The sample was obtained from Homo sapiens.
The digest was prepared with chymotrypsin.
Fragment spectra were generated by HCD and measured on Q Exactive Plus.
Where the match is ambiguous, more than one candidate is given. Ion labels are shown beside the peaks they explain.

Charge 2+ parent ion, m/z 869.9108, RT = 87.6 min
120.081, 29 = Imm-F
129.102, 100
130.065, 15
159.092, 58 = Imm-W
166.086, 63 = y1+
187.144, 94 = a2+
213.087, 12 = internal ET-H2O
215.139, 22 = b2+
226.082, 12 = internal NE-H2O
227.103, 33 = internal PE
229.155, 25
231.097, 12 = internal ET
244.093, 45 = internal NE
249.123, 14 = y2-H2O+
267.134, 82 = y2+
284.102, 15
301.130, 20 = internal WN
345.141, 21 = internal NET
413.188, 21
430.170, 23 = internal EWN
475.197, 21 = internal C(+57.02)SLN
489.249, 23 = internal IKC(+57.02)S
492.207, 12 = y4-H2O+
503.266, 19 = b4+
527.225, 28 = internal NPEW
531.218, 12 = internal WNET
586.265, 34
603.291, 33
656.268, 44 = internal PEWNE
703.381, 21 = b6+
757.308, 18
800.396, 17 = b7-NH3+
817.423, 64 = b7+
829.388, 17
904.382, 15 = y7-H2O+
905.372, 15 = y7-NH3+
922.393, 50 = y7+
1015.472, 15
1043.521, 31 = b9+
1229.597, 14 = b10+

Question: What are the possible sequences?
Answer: TIKC(+57.02)SLNPEWNETF
Assignment confidence: firm, 99%